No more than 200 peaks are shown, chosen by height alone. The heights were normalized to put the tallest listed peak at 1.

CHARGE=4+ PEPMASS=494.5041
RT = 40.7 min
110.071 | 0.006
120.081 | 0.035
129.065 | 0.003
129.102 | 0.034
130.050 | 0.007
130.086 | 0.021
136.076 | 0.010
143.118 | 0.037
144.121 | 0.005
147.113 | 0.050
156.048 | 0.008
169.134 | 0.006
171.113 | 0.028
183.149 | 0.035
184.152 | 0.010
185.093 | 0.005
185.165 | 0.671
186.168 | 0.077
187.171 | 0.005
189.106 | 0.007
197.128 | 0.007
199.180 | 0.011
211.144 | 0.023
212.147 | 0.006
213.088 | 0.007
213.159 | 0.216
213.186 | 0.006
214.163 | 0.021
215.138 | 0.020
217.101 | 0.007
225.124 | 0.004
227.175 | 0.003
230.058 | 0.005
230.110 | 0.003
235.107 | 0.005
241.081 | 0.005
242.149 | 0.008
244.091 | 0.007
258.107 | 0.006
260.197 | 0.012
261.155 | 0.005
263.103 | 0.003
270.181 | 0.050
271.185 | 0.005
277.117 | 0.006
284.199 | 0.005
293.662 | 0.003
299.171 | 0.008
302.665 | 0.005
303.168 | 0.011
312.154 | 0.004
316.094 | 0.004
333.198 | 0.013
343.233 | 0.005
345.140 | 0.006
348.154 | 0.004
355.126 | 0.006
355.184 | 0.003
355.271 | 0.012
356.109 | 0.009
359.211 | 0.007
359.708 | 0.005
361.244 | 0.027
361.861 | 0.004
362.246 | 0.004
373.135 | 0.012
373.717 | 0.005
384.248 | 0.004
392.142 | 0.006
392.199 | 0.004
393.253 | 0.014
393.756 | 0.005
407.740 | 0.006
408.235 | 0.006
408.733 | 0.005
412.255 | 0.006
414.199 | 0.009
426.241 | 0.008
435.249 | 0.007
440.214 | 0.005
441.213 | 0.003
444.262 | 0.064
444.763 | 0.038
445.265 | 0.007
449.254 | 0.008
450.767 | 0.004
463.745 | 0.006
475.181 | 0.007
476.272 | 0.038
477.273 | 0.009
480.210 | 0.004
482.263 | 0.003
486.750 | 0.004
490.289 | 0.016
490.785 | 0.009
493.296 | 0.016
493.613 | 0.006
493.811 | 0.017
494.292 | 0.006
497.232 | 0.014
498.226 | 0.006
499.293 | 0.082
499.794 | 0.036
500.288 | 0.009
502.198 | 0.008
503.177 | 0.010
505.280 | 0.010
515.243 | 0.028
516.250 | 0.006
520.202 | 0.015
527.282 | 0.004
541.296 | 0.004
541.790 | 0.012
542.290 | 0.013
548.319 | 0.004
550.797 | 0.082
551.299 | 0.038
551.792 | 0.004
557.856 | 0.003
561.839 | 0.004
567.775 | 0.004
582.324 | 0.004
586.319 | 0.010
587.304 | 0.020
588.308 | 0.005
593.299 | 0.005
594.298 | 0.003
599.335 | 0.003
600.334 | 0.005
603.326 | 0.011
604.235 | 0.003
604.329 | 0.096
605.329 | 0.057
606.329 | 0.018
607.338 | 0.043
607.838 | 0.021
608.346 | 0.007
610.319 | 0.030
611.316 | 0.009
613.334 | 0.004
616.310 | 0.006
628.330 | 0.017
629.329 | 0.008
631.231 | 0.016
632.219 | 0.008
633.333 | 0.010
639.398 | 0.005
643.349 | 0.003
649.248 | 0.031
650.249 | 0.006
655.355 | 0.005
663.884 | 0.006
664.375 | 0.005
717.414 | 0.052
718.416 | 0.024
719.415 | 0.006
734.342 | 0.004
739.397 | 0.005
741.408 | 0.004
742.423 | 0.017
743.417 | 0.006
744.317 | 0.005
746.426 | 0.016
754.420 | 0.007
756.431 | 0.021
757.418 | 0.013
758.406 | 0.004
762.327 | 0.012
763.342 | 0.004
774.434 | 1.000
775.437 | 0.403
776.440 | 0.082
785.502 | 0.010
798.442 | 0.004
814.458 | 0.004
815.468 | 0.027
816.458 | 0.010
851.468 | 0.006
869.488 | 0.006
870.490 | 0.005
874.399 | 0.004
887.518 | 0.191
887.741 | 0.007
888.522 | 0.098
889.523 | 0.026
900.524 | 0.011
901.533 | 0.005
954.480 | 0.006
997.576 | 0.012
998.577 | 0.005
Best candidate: QEDFELLCPDGTRKPVK, 0.90
Modified residues: none
Molecular formula: C86H139N23O28S
Share of listed intensity explained: 15%
Backbone bonds with an ion: 12 of 16
Order not fixed by the main ion series: G11-K14, P15-V16
Assigned peaks: 120.08 (immonium F) | 129.10 (y1-H2O) | 130.09 (y1-NH3) | 147.11 (y1) | 230.11 (a2) | 241.08 (b2-NH3) | 258.11 (b2) | 333.20 (y9+++) | 343.23 (y3) | 345.14 (a3) | 355.13 (b3-H2O) | 356.11 (b3-NH3) | 373.14 (b3) | 384.25 (y7-H2O++) | 393.25 (y7++) | 393.76 (y7++ 13C) | 450.77 (y8++) | 490.29 (y9-H2O++) | 499.29 (y9++) | 499.79 (y9++ 13C) | 502.20 (b4-H2O) | 503.18 (b4-NH3) | 520.20 (b4) | 541.79 (y10-H2O++) | 542.29 (y10-H2O++ 13C) | 550.80 (y10++) | 551.30 (y10++ 13C) | 607.34 (y11++) | 607.84 (y11++ 13C) | 616.31 (y16+++) | 631.23 (b5-H2O) | 632.22 (b5-NH3) | 649.25 (b5) | 650.25 (b5 13C) | 663.88 (y12++) | 744.32 (b6-H2O) | 762.33 (b6) | 785.50 (y7) | 900.52 (y8) | 901.53 (y8 13C) | 997.58 (y9) | 998.58 (y9 13C)

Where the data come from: Species in the dataset: Homo sapiens and Mus musculus. The sample: strain: C57BL/6; material: cerebellum; genotype: wild type; extract: whole tissue lysate (8 M urea); method: Orbitrap Exploris 480. The protease here was trypsin. The spectra were recorded with HCD fragmentation.